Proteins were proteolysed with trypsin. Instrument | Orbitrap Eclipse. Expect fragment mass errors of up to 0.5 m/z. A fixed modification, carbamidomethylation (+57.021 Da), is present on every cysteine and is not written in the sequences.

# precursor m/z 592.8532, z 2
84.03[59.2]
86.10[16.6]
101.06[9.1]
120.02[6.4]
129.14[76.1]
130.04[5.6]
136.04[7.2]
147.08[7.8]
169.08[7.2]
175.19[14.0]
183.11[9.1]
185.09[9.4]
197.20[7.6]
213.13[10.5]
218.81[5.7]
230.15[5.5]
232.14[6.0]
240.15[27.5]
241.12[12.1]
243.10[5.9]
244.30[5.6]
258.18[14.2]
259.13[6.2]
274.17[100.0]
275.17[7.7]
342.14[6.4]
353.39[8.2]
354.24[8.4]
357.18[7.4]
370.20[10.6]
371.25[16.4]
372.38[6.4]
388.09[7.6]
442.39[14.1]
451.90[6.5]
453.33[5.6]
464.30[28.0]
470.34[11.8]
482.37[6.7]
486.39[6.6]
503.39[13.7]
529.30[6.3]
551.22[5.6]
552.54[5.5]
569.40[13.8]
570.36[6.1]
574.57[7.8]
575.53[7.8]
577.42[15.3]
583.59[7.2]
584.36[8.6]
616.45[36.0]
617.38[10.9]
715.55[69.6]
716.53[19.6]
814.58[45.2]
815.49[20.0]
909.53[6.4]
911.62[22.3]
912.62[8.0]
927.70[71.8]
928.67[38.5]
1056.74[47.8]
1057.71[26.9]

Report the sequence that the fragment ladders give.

The precursor has m/z 592.8532 and charge 2+, which gives a neutral mass of 1183.692 Da.

y ladder (C-terminus first), start = water + proton (19.018):
y1 175.19: +156.17 = R
y2 274.17: +98.98 = V
y4 503.39: +229.22 = a gap that could be D + N, or K/Q + T
y5 616.45: +113.06 = L/I
y6 715.55: +99.10 = V
y7 814.58: +99.03 = V
y8 927.70: +113.12 = L/I
y9 1056.74: +129.04 = E
Gap between the last y ion and the whole peptide (MH+): 127.96 = K/Q

b ladder (N-terminus first), start = proton (1.007):
b2 258.18: +257.17 = a gap that could be A + W, or C(+57.02) + P, or E + K/Q, or R + T
b4 470.34: +212.16 = a gap that could be D + P, or L/I + V
b5 569.40: +99.06 = V
b? 911.62: +342.22 = a gap that could be R + W
From: last b ion; to: whole peptide (MH+ - H2O); difference: 255.07 = a gap that could be R + V

These steps get as far as (K/Q)ELVVL[229.22]VR, leaving the gaps open. Mass does not tell L from I, so L stands for either.

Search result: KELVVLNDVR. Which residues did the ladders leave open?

229.22: ND, 229.070 by calculation
Calculated mass 1183.692 Da; observed 1183.692 Da.

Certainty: 0.99
Annotation: 86.10 L/I immonium | 101.06 a1 | 175.19 y1 | 230.15 a2 | 240.15 b2-H2O | 258.18 b2 | 274.17 y2 | 353.39 b3-H2O | 354.24 b3-NH3 | 371.25 b3 or y3-H2O | 442.39 a4 | 453.33 b4-NH3 | 464.30 y8++ | 470.34 b4 | 486.39 y4-NH3 | 503.39 y4 | 552.54 b5-NH3 | 569.40 b5 | 570.36 b5 iso1 | 616.45 y5 | 617.38 y5 iso1 | 715.55 y6 | 716.53 y6 iso1 | 814.58 y7 | 815.49 y7 iso1 | 911.62 b8 | 912.62 b8 iso1 | 927.70 y8 | 928.67 y8 iso1 | 1056.74 y9 | 1057.71 y9 iso1